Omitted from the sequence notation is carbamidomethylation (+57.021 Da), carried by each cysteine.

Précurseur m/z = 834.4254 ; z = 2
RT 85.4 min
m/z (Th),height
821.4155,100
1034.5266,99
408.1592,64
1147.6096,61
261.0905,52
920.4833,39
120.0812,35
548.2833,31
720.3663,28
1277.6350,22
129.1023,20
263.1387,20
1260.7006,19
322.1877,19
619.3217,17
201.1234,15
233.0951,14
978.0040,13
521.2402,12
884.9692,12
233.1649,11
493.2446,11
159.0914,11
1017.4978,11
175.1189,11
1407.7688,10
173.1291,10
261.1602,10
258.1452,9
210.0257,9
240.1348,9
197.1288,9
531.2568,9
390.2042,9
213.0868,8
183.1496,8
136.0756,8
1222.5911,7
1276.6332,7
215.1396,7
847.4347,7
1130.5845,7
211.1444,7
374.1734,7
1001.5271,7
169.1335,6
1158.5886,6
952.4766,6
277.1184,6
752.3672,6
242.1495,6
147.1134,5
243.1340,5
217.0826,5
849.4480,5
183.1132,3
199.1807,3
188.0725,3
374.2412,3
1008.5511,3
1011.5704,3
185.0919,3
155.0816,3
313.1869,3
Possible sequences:
1. MEFLLNVTTAPEFR [confident, 99%]
Mods: none
Molecular formula: C76H118N18O22S
Precursor error: -1.6 ppm
Bonds covered: 11 of 13
Protein: Cytochrome b-c1 complex subunit 2, mitochondrial (UQCRC2, P22695)
Organism: Homo sapiens
Neutral mass: 1666.836 Da
Annotated peaks: imm(F) at 120.08, VT-CO internal at 173.13, y1+ at 175.12, VT-H2O internal at 183.11, VT internal at 201.12, a2+ at 233.10, FL-CO internal at 233.16, b2+ at 261.09, FL internal at 261.16, EF internal at 277.12, y2+ at 322.19, PEF internal at 374.17, FLL internal at 374.24, EFL internal at 390.20, b3+ at 408.16, a4+ at 493.24, b4+ at 521.24, y4-NH3+ at 531.26, y4+ at 548.28, y5+ at 619.32, y6+ at 720.37, y7+ at 821.42, b7+ at 847.43, y8+ at 920.48, y9-NH3+ at 1017.50, y9+ at 1034.53, y10-NH3+ at 1130.58, y10+ at 1147.61, y11+ at 1260.70, y12+ at 1407.77

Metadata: The biological source of the sample is Homo sapiens. Fragmentation was carried out by HCD.